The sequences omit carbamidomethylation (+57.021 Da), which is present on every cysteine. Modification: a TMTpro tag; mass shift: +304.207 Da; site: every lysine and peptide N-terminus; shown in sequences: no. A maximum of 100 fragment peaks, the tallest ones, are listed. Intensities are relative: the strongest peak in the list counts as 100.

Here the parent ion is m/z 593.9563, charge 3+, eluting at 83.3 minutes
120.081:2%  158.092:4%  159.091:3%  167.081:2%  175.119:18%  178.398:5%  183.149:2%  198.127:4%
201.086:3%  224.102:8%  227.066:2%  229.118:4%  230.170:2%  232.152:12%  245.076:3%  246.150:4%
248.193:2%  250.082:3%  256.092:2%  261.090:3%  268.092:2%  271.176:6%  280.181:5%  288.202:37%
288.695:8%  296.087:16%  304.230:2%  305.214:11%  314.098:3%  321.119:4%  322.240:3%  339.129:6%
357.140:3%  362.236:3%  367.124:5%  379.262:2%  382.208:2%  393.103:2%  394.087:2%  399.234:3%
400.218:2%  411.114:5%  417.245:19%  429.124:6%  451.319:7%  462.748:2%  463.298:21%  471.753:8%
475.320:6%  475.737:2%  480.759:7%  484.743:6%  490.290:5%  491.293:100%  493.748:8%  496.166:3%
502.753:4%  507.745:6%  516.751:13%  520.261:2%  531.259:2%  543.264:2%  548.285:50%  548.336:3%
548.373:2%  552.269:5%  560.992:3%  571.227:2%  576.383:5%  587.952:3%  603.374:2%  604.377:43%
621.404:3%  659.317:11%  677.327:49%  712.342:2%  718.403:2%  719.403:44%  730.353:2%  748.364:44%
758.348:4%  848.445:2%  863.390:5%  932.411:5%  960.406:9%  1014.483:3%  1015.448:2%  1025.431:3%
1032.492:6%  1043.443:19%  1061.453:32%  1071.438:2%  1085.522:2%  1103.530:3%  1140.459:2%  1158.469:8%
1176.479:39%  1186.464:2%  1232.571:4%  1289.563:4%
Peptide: WLDES(-h2o)DAEMELR
Posterior probability: 90%
Alternative assignments: none in contention
Mods: dehydration on S5 | Formula: C71[13C]7H119N17[15N]2O26S | Precursor error: +0.0 ppm | Backbone bonds with an ion: 11 of 11 | Source protein: Very-long-chain (3R)-3-hydroxyacyl-CoA dehydratase 3 (HACD3, Q9P035) | Protein positions: 110-121
Peaks accounted for: {"y1-NH3": 158.092, "imm(W)": 159.091, "y1": 175.119, "int(AE)": 201.086, "int(DE-H2O)": 227.066, "int(LD)": 229.118, "int(DE)": 245.076, "int(S(-h2o)DA)": 256.092, "int(EM)": 261.090, "y2-NH3": 271.176, "y2": 288.202, "int(DES(-h2o)-H2O)": 296.087, "tag ion": 305.214, "int(DES(-h2o))": 314.098, "y3-H2O": 399.234, "y3-NH3": 400.218, "y3": 417.245, "int(DES(-h2o)D)": 429.124, "a1": 463.298, "b1": 491.293, "y4-NH3": 531.259, "y4": 548.285, "a2": 576.383, "precursor-H2O+++": 587.952, "b2": 604.377, "y5-H2O": 659.317, "y5": 677.327, "b3": 719.403, "y6-H2O": 730.353, "y6": 748.364, "b4": 848.445, "y7": 863.390, "y8": 932.411, "b6-H2O": 1014.483, "b6": 1032.492, "y9-H2O": 1043.443, "y9": 1061.453, "b7-H2O": 1085.522, "b7": 1103.530, "y10-H2O": 1158.469, "y10": 1176.479, "b8": 1232.571, "y11": 1289.563}

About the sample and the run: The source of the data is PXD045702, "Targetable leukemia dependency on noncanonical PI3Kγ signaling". Sampled organism(s): Homo sapiens. Recorded for this sample: extract: phosphopeptide enrichment (Fe-NTA). Digestion protease: trypsin. Precursors were fragmented using HCD; instrument: Orbitrap Fusion Lumos.